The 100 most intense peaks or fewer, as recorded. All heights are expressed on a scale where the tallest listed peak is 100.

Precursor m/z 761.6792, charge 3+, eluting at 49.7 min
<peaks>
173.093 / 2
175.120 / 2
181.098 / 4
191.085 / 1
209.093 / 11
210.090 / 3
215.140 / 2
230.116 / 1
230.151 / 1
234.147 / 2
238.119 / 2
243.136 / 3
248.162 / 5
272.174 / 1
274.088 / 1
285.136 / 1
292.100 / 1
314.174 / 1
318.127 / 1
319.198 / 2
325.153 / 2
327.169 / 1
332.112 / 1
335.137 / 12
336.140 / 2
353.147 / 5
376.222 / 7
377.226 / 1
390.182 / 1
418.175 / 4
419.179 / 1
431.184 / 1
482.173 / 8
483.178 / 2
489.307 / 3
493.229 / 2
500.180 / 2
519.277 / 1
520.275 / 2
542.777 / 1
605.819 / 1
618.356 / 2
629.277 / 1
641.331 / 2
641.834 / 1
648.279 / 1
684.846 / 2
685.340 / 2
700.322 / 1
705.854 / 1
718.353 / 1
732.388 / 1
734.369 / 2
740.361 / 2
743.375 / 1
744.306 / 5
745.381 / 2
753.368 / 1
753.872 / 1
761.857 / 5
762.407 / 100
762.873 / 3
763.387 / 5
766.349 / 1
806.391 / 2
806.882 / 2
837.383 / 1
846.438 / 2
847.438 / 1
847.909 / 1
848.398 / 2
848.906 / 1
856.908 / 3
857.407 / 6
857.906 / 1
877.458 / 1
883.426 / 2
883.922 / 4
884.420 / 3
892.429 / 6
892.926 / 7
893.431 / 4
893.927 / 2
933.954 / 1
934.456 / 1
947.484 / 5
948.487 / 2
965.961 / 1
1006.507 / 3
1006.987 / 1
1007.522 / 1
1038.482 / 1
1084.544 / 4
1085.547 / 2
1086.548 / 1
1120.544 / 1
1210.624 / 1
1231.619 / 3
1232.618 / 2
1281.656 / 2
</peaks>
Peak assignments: 248.162 = y2 | 319.198 = y3 | 376.222 = y4 | 489.307 = y5 | 618.356 = y6 | 732.388 = y7 | 846.438 = y8 | 947.484 = y9 | 1084.544 = y10 | 542.777 = y10^2 | 1231.619 = y11 | 684.846 = y12^2 | 806.391 = y14^2 | 856.908 = y15^2 | 892.429 = y16^2 | 209.093 = b2 | 353.147 = b4 | 500.180 = b5 | 230.151 = y2-H2O | 740.361 = y13-H2O^2 | 847.909 = y15-H2O^2 | 848.398 = y15-NH3^2 | 883.426 = y16-H2O^2 | 883.922 = y16-NH3^2 | 191.085 = b2-H2O | 335.137 = b4-H2O | 482.173 = b5-H2O | 181.098 = a2 | 238.119 = a3 | 325.153 = a4 | 173.093 = internal AT | 215.140 = internal EI-CO | 230.116 = internal GAT | 243.136 = internal EI | 274.088 = internal GSM[Oxidation]-H2O | 285.136 = internal HF | 292.100 = internal GSM[Oxidation] | 336.140 = b4-H2O M+1 | 377.226 = y4 M+1 | 483.178 = b5-H2O M+1 | 847.438 = y8 M+1 | 848.906 = y15-NH3^2 M+1 | 857.407 = y15^2 M+1 | 857.906 = y15^2 M+2 | 884.420 = y16-NH3^2 M+1 | 892.926 = y16^2 M+1 | 893.431 = y16^2 M+2 | 893.927 = y16^2 M+3 | 948.487 = y9 M+1 | 1085.547 = y10 M+1 | 1086.548 = y10 M+2 | 1232.618 = y11 M+1
Proposed peptide: [Gln->pyro-Glu]-QPGSM[Oxidation]ATNEHFHTNNEIGATK, 0.99
Share of listed intensity explained: 46%; Bonds covered: 16 of 20; Protein: Vitelline membrane protein P90 (vmp90, R4I4E8); Precursor neutral mass: 2282.016 Da

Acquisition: The material is from Bombyx mori. Experimental condition: material: whole animal; time: egg, freshly laid (white); stage: egg. The peptides result from digestion with trypsin. The peptide ions were fragmented by HCD; the mass spectrometer was Orbitrap Exploris 480.